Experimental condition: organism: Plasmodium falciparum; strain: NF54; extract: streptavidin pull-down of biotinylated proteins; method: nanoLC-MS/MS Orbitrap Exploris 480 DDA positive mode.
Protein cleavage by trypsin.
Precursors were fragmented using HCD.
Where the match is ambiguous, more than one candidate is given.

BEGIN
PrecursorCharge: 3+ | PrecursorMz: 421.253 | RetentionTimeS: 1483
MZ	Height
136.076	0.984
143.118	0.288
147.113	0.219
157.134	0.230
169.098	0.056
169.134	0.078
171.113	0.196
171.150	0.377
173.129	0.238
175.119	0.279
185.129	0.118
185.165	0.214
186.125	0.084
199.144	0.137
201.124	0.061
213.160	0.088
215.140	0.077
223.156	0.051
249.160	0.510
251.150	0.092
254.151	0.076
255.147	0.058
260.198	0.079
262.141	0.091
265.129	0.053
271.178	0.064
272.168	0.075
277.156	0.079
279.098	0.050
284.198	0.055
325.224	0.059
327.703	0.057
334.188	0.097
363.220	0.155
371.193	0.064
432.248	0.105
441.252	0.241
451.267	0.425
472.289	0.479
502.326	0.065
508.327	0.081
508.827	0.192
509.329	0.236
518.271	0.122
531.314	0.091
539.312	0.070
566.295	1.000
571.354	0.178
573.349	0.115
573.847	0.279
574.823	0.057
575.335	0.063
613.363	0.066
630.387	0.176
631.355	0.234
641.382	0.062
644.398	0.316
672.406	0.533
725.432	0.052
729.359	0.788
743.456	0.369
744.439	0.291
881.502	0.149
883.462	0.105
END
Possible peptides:
- IAPVHLLNTQR - 99%
Modifications: none; Formula: C56H96N18O15; Bonds covered: 6 of 10; Measured neutral mass: 1260.737 Da; Residues the ladder does not order: I1-A2, P3-V4, N8-Q10
Ions assigned: 157.134 a2, 175.119 y1, 185.129 b2, 432.248 y7-H2O++, 441.252 y7++, 518.271 y4, 539.312 y9++, 631.355 y5, 744.439 y6, 881.502 y7